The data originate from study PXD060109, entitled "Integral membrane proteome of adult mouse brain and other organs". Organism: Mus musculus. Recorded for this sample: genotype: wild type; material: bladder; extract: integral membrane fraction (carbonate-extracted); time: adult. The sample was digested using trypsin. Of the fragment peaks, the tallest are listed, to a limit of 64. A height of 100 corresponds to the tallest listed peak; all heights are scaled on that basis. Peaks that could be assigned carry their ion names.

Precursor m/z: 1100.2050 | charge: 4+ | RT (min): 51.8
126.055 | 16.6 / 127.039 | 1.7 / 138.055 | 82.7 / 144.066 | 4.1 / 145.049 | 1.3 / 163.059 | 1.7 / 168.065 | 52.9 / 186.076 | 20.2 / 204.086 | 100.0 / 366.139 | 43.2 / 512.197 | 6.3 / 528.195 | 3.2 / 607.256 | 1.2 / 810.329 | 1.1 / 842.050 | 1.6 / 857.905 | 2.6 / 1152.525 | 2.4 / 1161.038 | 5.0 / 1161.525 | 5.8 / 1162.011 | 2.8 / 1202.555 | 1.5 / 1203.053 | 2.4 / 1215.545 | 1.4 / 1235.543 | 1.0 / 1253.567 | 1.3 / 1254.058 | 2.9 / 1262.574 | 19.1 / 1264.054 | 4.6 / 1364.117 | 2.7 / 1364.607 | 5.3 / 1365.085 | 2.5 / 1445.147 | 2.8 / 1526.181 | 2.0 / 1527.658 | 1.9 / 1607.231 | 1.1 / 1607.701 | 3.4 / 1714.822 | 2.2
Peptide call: unidentified